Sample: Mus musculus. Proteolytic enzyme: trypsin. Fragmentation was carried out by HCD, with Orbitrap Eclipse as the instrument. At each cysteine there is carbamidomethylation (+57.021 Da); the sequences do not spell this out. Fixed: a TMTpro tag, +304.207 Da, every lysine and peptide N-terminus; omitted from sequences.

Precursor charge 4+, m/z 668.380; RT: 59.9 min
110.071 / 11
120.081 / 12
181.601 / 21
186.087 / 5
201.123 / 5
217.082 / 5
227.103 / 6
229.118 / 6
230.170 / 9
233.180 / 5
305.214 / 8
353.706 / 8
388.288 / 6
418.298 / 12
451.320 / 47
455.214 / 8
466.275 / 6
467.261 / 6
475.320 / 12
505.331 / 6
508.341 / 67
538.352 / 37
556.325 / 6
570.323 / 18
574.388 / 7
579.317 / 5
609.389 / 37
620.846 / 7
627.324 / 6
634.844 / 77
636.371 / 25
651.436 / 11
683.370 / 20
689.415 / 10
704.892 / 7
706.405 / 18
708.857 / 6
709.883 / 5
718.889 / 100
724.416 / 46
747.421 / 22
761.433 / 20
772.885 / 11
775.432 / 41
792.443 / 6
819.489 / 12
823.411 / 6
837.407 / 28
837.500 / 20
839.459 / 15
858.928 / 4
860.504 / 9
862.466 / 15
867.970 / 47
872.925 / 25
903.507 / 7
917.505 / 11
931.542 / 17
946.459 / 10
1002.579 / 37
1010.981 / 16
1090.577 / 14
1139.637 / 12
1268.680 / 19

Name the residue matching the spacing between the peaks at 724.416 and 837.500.
The gap is 113.084, which matches leucine or isoleucine (L/I), residue mass 113.084.

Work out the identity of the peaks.
451.320 y1; 508.341 y2; 609.389 y3; 724.416 y4; 837.500 y5; 418.298 b1; 747.421 b4; 860.504 b5; 931.542 b6; 1002.579 b7; 1139.637 b8; 570.323 b8^2; 1268.680 b9; 634.844 b9^2; 683.370 b10^2; 718.889 b11^2; 775.432 b12^2; 839.459 b13^2; 867.970 b14^2; 917.505 b15^2; 706.405 y4-H2O; 353.706 y4-H2O^2; 819.489 y5-H2O; 709.883 b11-H2O^2; 186.087 int(QG); 201.123 int(LD-CO); 217.082 int(DT); 227.103 int(EP); 229.118 int(LD); 467.261 int(PAIQG); 110.071 imm. H; 305.214 tag ion

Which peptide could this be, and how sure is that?
#1 LEAELAAHEPAIQGVLDTGK	0.99